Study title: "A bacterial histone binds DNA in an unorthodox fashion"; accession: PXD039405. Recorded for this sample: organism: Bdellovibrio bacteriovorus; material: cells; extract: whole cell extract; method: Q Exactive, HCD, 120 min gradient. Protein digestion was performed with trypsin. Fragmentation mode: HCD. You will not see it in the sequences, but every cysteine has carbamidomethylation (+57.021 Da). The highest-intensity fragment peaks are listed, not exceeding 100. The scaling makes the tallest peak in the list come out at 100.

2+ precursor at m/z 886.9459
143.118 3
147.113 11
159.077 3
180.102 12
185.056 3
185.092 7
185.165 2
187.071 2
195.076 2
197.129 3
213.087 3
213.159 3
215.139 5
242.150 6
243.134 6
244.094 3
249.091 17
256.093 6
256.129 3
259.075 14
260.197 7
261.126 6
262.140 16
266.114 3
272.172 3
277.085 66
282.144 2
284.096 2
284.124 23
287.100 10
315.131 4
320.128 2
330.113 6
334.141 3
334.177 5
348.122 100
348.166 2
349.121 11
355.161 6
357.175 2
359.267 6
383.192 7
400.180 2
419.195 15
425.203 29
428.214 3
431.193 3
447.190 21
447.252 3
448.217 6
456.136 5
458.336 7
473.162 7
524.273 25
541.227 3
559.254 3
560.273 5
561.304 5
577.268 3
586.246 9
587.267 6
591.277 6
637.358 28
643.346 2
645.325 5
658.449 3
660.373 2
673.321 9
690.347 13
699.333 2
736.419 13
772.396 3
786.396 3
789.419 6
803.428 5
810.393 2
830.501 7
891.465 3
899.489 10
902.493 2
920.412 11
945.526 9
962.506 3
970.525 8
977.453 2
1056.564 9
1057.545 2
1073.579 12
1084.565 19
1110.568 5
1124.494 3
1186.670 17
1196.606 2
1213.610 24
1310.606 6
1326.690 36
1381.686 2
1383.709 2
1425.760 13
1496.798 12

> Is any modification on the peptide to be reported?
Yep: oxidation on M1.

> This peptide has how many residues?
It contains 15 residues.

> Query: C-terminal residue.
Residue: lysine (K).

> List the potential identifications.
M(+15.99)EAVLENAYVLVYDK
Certainty: high

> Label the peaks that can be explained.
- 147.113: y1
- 185.165: VL-CO internal
- 213.087: b2-CH4SO
- 213.159: VL internal
- 215.139: LE-CO internal
- 243.134: LE internal
- 244.094: EN internal
- 249.091: a2
- 259.075: b2-H2O
- 262.140: y2
- 277.085: b2
- 284.124: b3-CH4SO
- 315.131: ENA internal
- 320.128: a3
- 330.113: b3-H2O
- 334.177: AYV internal
- 348.122: b3
- 357.175: LEN internal
- 383.192: b4-CH4SO
- 419.195: a4
- 425.203: y3
- 428.214: LENA internal
- 447.190: b4
- 448.217: NAYV internal
- 524.273: y4
- 560.273: b5
- 637.358: y5
- 736.419: y6
- 810.393: b8-CH4SO
- 899.489: y7
- 970.525: y8
- 1084.565: y9
- 1213.610: y10
- 1326.690: y11
- 1425.760: y12
- 1496.798: y13